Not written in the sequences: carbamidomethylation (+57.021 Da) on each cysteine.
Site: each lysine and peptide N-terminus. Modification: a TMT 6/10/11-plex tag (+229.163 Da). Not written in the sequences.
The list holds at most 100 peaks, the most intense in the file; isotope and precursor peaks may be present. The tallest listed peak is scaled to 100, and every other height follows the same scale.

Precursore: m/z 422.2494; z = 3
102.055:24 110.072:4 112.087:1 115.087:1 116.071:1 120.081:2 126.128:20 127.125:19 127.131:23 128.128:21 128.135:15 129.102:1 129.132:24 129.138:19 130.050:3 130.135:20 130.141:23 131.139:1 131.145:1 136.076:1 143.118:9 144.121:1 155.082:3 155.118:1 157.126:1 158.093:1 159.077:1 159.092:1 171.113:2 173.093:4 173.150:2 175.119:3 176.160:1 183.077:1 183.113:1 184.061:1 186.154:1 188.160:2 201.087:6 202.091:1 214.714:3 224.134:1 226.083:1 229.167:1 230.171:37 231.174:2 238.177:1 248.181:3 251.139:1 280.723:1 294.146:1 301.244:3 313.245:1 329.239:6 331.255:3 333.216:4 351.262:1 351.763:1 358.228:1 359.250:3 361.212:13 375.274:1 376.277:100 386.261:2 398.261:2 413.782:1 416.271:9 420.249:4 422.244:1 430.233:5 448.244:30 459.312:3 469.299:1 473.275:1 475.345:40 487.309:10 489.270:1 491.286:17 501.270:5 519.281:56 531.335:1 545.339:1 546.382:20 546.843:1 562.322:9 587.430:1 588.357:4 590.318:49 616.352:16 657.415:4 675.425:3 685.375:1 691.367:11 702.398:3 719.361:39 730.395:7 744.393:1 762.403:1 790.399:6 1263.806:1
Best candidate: MSAAEAVK
Confidence in the match: high, 99%
Elemental formula: C49[13C]8H99N11[15N]2O16S
Calculated mass: 1263.7263 Da
Precursor mass error: +0.1 ppm
Explained intensity: 85%
Cleavages seen: 7 of 7
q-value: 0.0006
Taxon: Homo sapiens
Fragment matches: 102.06 imm(E), 126.13 tag reporter, 127.13 tag reporter, 127.13 tag reporter, 128.13 tag reporter, 128.14 tag reporter, 129.13 tag reporter, 129.14 tag reporter, 130.14 tag reporter, 130.14 tag reporter, 131.14 tag reporter, 131.15 tag reporter, 143.12 int AV-CO, 144.12 int AV-CO isotope, 159.08 int SA, 171.11 int AV, 173.09 int AE-CO, 183.08 int AE-H2O, 201.09 int AE, 202.09 int AE isotope, 230.17 cleaved tag, 231.17 cleaved tag isotope, 238.18 y2++, 333.22 a1, 359.25 y1-NH3, 361.21 b1, 376.28 y1, 420.25 a2, 430.23 b2-H2O, 448.24 b2, 475.35 y2, 491.29 a3, 501.27 b3-H2O, 519.28 b3, 546.38 y3, 562.32 a4, 590.32 b4, 657.42 y4-H2O, 675.43 y4, 691.37 a5, 719.36 b5, 762.40 a6, 790.40 b6

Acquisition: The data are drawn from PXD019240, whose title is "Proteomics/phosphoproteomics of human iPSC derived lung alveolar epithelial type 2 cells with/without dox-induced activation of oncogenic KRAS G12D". The sample material stems from Homo sapiens. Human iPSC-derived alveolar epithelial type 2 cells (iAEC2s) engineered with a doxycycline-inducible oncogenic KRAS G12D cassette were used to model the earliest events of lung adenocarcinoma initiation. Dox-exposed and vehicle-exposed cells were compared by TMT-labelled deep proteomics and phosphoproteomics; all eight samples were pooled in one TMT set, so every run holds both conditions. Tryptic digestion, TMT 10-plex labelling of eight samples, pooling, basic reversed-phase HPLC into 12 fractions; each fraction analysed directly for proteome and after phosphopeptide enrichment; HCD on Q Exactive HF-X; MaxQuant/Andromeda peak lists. Sample details: strain: iPSC line with NKX2-1 GFP and SFTPC tdTomato reporters; material: iPSC-derived alveolar epithelial type 2 cells; genotype: doxycycline-inducible KRAS G12D in AAVS1; extract: whole proteome; tmt mix: doxycycline vs vehicle. The protease here was trypsin. The instrument was Q Exactive HF-X. Fragment peaks have been charge-reduced to 1+ wherever their charge could be determined.